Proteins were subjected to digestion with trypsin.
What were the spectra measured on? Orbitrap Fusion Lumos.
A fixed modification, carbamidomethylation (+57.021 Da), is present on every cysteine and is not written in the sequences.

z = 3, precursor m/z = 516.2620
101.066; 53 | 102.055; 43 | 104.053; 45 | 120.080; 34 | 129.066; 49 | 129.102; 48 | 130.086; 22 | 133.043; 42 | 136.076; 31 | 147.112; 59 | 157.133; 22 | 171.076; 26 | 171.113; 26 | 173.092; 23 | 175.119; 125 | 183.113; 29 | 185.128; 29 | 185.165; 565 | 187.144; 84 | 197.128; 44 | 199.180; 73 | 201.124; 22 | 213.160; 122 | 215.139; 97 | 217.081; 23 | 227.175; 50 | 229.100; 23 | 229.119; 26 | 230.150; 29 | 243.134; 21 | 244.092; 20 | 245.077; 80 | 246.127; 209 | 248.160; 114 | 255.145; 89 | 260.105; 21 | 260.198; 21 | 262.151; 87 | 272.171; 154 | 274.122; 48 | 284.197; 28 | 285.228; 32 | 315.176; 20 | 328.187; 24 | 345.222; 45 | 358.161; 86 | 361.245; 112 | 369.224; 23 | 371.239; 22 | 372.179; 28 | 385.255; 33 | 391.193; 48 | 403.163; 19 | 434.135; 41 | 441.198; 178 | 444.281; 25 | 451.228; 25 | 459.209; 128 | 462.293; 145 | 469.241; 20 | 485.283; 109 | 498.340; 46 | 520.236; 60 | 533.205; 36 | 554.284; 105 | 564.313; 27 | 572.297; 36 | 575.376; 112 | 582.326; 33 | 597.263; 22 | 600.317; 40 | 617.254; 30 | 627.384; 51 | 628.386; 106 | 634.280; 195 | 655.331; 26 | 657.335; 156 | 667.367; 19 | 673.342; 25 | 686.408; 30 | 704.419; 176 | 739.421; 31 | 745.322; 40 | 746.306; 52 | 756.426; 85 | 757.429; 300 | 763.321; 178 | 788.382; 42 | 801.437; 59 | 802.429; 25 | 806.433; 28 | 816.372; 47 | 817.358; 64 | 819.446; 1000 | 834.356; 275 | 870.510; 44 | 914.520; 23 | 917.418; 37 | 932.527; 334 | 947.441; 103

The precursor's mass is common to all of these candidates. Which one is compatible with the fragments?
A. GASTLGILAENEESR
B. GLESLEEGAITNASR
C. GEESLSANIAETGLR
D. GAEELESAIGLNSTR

Answer: A
Matching the b and y ions to the spectrum gives 9 for A, 3 for B, 2 for C and 2 for D.

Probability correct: 0.99
Annotated peaks: {"y7": 834.356, "y5": 634.280, "y6": 763.321, "y12-H2O²⁺": 657.335, "y1": 175.119, "y8": 947.441, "y2": 262.151, "y4": 520.236, "b2": 129.066, "y3": 391.193, "imm(E)": 102.055, "b7-H2O": 582.326, "y5-NH3": 617.254, "b6-H2O": 469.241}
Looks chimeric with: VLDELTLTK/2 at m/z 516.30, with y1 147.112, b2 213.160, y2 248.160, b3 328.187, y3 361.245, y4 462.293, y5 575.376, y6 704.419, y7 819.446, y8 932.527